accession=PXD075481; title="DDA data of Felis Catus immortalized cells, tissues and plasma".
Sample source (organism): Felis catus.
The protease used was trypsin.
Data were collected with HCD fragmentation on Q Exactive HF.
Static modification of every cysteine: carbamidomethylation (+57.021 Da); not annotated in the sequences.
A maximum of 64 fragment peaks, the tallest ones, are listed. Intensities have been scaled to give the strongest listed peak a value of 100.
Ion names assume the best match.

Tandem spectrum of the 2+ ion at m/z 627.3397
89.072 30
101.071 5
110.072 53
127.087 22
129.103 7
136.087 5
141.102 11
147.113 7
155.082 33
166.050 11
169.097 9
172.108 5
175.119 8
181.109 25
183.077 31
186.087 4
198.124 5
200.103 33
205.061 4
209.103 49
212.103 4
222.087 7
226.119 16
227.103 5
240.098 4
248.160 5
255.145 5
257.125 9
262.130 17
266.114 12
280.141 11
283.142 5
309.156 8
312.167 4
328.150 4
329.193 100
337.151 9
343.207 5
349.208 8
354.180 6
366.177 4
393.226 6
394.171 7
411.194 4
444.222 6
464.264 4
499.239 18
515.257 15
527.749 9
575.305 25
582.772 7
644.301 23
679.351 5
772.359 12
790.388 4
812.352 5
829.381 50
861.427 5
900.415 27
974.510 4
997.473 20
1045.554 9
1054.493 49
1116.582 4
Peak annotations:
101.071 → immonium Q
110.072 → immonium H
129.103 → y1-18
147.113 → y1
181.109 → a2
209.103 → b2
248.160 → y2
262.130 → b3-18
280.141 → b3
328.150 → internal PET
349.208 → y3
393.226 → b4
444.222 → b9-18^2
464.264 → b5
575.305 → y5
679.351 → b7
790.388 → y7
861.427 → y8
974.510 → y9
1045.554 → y10
1116.582 → y11
Best match: HAALASQPETTK, probability 0.90
Modified residues: none | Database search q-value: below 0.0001 | Protein's organism: Felis catus | Precursor neutral mass: 1252.665 Da